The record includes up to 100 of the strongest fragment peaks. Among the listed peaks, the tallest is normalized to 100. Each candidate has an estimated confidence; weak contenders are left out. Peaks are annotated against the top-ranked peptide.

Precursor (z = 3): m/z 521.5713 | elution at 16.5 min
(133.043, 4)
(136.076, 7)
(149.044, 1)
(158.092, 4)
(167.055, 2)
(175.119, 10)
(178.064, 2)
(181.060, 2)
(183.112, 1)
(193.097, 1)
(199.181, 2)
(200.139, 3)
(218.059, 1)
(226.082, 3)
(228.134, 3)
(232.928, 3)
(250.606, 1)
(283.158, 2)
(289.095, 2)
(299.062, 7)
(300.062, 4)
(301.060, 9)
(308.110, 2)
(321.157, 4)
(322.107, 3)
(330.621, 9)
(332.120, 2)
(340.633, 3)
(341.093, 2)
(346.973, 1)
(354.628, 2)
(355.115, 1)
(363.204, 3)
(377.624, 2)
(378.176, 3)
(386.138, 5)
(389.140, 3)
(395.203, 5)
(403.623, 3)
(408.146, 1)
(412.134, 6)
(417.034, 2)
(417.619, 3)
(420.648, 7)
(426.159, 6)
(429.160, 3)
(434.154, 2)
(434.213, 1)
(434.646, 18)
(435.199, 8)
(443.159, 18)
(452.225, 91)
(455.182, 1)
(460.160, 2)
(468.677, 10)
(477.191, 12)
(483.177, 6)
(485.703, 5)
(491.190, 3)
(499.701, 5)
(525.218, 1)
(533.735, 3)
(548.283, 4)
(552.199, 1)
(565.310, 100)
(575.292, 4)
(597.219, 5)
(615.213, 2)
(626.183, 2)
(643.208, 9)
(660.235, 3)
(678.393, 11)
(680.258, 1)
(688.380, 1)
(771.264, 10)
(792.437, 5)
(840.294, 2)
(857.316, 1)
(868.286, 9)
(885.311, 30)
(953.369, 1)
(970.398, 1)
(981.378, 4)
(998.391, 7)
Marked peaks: 175.119 -> y1 +R; 395.203 -> y3 +GY; 452.225 -> y4 +G; 565.310 -> y5 +I; 283.158 -> y5^2; 678.393 -> y6 +I; 792.437 -> y7 +N; 289.095 -> b2 +C(+57.02)Q; 426.159 -> b3 +H; 483.177 -> b4 +G; 643.208 -> b5 +C(+57.02); 322.107 -> b5^2; 771.264 -> b6 +Q; 386.138 -> b6^2; 885.311 -> b7 +N; 443.159 -> b7^2; 998.391 -> b8 +I; 499.701 -> b8^2; 158.092 -> y1-NH3; 321.157 -> y2-NH3; 378.176 -> y3-NH3; 434.213 -> y4-H2O; 435.199 -> y4-NH3; 548.283 -> y5-NH3; 408.146 -> b3-H2O; 626.183 -> b5-NH3; 377.624 -> b6-NH3^2; 868.286 -> b7-NH3; 434.154 -> b7-H2O^2; 434.646 -> b7-NH3^2; 491.190 -> b8-NH3^2; 133.043 -> a1; 455.182 -> a4; 615.213 -> a5; 857.316 -> a7; 970.398 -> a8; 200.139 -> int NI-CO; 218.059 -> int GC(+57.02); 228.134 -> int NI; 460.160 -> int GC(+57.02)QN; 136.076 -> immonium Y
First choice: C(+57.02)QHGC(+57.02)QNIIGGYR [uncertain] or C(+57.02)QHGC(+57.02)QNILGGYR [uncertain]
Mass alone cannot separate the I and L versions.

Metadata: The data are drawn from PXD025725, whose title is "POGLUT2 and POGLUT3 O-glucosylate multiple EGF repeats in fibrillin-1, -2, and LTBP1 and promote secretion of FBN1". The sample analysed here came from Homo sapiens. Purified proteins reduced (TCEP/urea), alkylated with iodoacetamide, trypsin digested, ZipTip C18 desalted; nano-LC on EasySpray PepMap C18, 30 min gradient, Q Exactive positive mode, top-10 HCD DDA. Recorded for this sample: strain: HEK293T; material: recombinant protein purified from conditioned medium; genotype: wild type; protein: FBN1 C-terminal fragment. Enzymatic digestion was performed using trypsin. Fragmentation: HCD; instrument: Q Exactive.